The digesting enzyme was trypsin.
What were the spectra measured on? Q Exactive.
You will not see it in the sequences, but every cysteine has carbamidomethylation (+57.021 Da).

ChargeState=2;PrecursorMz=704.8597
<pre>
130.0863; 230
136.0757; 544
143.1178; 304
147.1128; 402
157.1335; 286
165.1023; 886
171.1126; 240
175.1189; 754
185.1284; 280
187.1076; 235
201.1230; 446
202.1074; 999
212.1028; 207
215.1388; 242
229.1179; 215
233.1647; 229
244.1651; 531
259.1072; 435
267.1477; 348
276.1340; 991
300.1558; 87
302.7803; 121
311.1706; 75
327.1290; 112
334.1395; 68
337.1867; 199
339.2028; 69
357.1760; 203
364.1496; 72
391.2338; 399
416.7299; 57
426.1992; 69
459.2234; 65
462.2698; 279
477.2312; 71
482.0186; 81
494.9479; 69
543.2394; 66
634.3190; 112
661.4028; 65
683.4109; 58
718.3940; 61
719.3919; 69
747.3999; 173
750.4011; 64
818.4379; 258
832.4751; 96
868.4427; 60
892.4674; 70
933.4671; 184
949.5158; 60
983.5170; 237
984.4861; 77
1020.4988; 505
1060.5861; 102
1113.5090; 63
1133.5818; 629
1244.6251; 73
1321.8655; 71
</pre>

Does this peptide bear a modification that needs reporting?
Yes. Modification entry: deamidation on N9.

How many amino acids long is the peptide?
13 amino acid residues.

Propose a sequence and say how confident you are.
FQLSDALGN[+0.9840]AFPK
Posterior probability: 95%
Close rivals: nothing close

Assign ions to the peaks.
276.1340 [b2] | 1133.5818 [y11] | 244.1651 [y2] | 1020.4988 [y10] | 259.1072 [b2-NH3] | 147.1128 [y1] | 391.2338 [y3] | 462.2698 [y4] | 818.4379 [y8] | 130.0863 [y1-NH3] | 357.1760 [internal-DALG] | 933.4671 [y9] | 747.3999 [y7] | 634.3190 [y6] | 300.1558 [internal-DAL] | 1244.6251 [y12-NH3] | 334.1395 [internal-N[+0.9840]AF] | 459.2234 [b4-NH3]

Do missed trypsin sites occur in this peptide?
No, none.

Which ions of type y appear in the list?
y1, y2, y3, y4, y6, y7, y8, y9, y10 and y11.